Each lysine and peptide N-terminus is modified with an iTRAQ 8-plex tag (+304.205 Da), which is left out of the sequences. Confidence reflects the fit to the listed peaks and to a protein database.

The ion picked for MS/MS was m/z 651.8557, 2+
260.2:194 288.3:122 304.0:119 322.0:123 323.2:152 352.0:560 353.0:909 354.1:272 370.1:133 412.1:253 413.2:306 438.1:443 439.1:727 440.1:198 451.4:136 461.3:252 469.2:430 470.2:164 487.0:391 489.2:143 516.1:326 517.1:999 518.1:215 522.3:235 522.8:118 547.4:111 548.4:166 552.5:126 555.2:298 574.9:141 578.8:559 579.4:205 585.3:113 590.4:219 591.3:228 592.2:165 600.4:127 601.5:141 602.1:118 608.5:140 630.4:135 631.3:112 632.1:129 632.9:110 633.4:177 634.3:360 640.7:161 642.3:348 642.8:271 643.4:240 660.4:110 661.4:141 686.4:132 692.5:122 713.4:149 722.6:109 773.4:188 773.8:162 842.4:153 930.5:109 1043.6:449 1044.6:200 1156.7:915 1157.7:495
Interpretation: GVEAGPDLLQ [0.99]
Mods: only the fixed ones; Calculated monoisotopic mass: 1301.7134 Da; Mass error: -12.7 ppm; Explained intensity: 26%; From protein: Heterogeneous nuclear ribonucleoprotein Q (Syncrip, A0A0G2K9J1); Organism: Rattus norvegicus; Residues the ladder does not order: G1-V2, P6-D7
Explained peaks:
260.2 194 y2
288.3 122 none
304.0 119 none
322.0 123 none
323.2 152 none
352.0 560 none
353.0 909 none
354.1 272 none
370.1 133 none
412.1 253 none
413.2 306 none
438.1 443 none
439.1 727 none
440.1 198 none
451.4 136 none
461.3 252 b2
469.2 430 none
470.2 164 none
487.0 391 none
489.2 143 none
516.1 326 none
517.1 999 none
518.1 215 none
522.3 235 none
522.8 118 none
547.4 111 none
548.4 166 none
552.5 126 none
555.2 298 none
574.9 141 none
578.8 559 none
579.4 205 none
585.3 113 y5
590.4 219 b3
591.3 228 none
592.2 165 none
600.4 127 none
601.5 141 none
602.1 118 none
608.5 140 none
630.4 135 none
631.3 112 none
632.1 129 none
632.9 110 none
633.4 177 a4
634.3 360 none
640.7 161 none
642.3 348 y6
642.8 271 precursor-H2O++
643.4 240 none
660.4 110 none
661.4 141 b4
686.4 132 none
692.5 122 none
713.4 149 y7
722.6 109 none
773.4 188 none
773.8 162 none
842.4 153 y8
930.5 109 b7
1043.6 449 b8
1044.6 200 b8 isotope
1156.7 915 b9
1157.7 495 b9 isotope

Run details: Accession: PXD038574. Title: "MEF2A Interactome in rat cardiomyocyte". Sample source (organism): Rattus norvegicus. Sample conditions: strain: Sprague Dawley; material: primary neonatal cardiomyocytes; treatment: anti-Flag immunoprecipitation; medium: DMEM/F12 with 10% fetal bovine serum; mixed conditions: 3 Flag-MEF2A transfected and 3 non-transfected control IPs. Proteolytic enzyme: trypsin. Measured on Orbitrap Fusion (CID). Fragments were measured at unit resolution, so match them within 0.5 m/z.